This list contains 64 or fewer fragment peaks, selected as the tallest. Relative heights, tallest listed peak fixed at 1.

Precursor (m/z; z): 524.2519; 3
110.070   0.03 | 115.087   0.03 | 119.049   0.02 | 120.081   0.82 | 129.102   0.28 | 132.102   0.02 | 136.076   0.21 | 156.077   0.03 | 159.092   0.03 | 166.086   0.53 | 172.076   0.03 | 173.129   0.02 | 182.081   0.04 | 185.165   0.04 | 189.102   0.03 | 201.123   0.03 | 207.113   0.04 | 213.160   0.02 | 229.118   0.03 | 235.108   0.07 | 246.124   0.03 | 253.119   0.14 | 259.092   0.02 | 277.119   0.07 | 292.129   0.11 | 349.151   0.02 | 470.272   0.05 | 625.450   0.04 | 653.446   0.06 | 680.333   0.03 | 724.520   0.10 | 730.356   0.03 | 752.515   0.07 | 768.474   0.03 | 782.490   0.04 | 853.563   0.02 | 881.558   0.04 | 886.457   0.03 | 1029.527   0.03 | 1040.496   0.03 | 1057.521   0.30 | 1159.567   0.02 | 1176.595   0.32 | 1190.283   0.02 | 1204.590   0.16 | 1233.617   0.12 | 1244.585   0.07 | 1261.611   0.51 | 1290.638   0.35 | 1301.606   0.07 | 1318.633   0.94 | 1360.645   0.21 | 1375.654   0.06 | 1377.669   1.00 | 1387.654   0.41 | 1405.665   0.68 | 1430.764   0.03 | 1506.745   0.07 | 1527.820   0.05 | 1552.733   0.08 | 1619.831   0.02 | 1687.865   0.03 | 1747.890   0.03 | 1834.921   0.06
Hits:
- RAIEMERGNFGGSF (0.99)
Monoisotopic mass: 1569.7358 Da | Precursor mass error: -1.2 ppm | Share of listed intensity explained: 76% | Backbone bonds with an ion: 8 of 13 | From protein: Heterogeneous nuclear ribonucleoprotein M (HNRNPM, P52272) | Protein's organism: Homo sapiens | Neutral mass: 1569.734 Da | Residues whose order the peaks leave open: R1-E4, M5-E6, G8-N9
Annotation:
110.070   0.03 = ? | 115.087   0.03 = ? | 119.049   0.02 = ? | 120.081   0.82 = immonium F | 129.102   0.28 = ? | 132.102   0.02 = ? | 136.076   0.21 = ? | 156.077   0.03 = ? | 159.092   0.03 = ? | 166.086   0.53 = y1 | 172.076   0.03 = ? | 173.129   0.02 = ? | 182.081   0.04 = ? | 185.165   0.04 = ? | 189.102   0.03 = ? | 201.123   0.03 = ? | 207.113   0.04 = ? | 213.160   0.02 = ? | 229.118   0.03 = ? | 235.108   0.07 = y2-H2O | 246.124   0.03 = ? | 253.119   0.14 = y2 | 259.092   0.02 = ? | 277.119   0.07 = ? | 292.129   0.11 = y3-H2O | 349.151   0.02 = y4-H2O | 470.272   0.05 = b4 | 625.450   0.04 = ? | 653.446   0.06 = ? | 680.333   0.03 = ? | 724.520   0.10 = ? | 730.356   0.03 = b6 | 752.515   0.07 = ? | 768.474   0.03 = ? | 782.490   0.04 = ? | 853.563   0.02 = ? | 881.558   0.04 = ? | 886.457   0.03 = b7 | 1029.527   0.03 = a9 | 1040.496   0.03 = b9-NH3 | 1057.521   0.30 = b9 | 1159.567   0.02 = ? | 1176.595   0.32 = a10 | 1190.283   0.02 = ? | 1204.590   0.16 = b10 | 1233.617   0.12 = a11 | 1244.585   0.07 = b11-NH3 | 1261.611   0.51 = b11 | 1290.638   0.35 = a12 | 1301.606   0.07 = b12-NH3 | 1318.633   0.94 = b12 | 1360.645   0.21 = ? | 1375.654   0.06 = ? | 1377.669   1.00 = a13 | 1387.654   0.41 = b13-H2O | 1405.665   0.68 = b13 | 1430.764   0.03 = ? | 1506.745   0.07 = ? | 1527.820   0.05 = ? | 1552.733   0.08 = ? | 1619.831   0.02 = ? | 1687.865   0.03 = ? | 1747.890   0.03 = ? | 1834.921   0.06 = ?

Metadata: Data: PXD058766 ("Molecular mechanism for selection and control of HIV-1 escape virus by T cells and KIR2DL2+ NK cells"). Species listed for the study: Homo sapiens and Human immunodeficiency virus 1. Sample details: strain: CD4.221-C*12:02; material: B lymphoblastoid cells; treatment: HIV-1 NL4-3 PolV472A infection; genotype: virus Pol V472A mutant; time: 3 days post infection; extract: HLA class I peptides (W6/32 immunoprecipitation); fraction: even fraction pool. The peptides were not produced by a protease digestion step. Measured on Q Exactive HF.